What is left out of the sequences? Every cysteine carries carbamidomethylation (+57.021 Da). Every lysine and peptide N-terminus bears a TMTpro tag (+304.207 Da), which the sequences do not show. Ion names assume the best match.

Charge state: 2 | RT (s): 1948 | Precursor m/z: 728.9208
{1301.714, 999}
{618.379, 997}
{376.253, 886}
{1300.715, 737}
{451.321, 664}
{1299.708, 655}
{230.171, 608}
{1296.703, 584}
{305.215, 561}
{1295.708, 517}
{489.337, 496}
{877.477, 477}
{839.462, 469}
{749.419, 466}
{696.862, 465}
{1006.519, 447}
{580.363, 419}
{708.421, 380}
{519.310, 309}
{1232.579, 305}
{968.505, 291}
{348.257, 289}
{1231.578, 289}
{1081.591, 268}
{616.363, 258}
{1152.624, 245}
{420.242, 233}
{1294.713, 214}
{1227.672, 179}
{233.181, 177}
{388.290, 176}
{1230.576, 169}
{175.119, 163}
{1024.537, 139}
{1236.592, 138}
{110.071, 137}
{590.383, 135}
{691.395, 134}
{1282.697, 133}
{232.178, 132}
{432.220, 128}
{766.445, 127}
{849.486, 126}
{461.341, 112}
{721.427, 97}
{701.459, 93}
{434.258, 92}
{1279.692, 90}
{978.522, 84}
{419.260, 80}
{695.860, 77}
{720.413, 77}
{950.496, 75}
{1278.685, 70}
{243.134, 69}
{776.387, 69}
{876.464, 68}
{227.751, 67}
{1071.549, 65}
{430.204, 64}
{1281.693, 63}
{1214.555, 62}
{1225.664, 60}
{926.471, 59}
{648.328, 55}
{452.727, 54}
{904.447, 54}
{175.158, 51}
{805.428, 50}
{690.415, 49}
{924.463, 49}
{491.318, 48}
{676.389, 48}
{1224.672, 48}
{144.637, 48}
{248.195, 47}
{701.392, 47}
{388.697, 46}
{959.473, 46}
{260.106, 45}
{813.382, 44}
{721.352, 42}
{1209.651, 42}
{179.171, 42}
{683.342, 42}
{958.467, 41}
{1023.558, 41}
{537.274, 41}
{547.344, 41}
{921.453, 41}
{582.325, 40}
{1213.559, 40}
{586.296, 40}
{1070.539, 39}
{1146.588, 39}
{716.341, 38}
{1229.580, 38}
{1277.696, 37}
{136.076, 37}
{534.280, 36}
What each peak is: 451.321 [y1 +K], 580.363 [y2 +E], 708.421 [y3 +Q], 839.462 [y4 +M], 968.505 [y5 +E], 1081.591 [y6 +L], 376.253 [b1 +A], 489.337 [b2 +L], 618.379 [b3 +E], 749.419 [b4 +M], 877.477 [b5 +Q], 1006.519 [b6 +E], 690.415 [y3-H2O], 691.395 [y3-NH3], 950.496 [y5-H2O], 348.257 [a1], 461.341 [a2], 590.383 [a3], 721.427 [a4], 849.486 [a5], 978.522 [a6], 720.413 [parent-NH3++], 305.215 [intact tag]
Assignment: ALEMQEK
Posterior probability: 99%
Modified residues: only the fixed ones; Elemental formula: C51[13C]14H111N11[15N]4O19S; Monoisotopic mass: 1455.8252 Da; Error: +1.2 ppm; Bond coverage: 6 of 6; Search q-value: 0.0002; Source protein: Transport and Golgi organization protein 6 homolog (TANGO6, Q9C0B7); Residues: 872-878

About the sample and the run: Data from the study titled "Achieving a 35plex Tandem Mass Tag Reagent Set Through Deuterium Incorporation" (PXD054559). Sample from Homo sapiens. Recorded for this sample: material: cells. Proteolytic enzyme: trypsin. Fragmentation by HCD.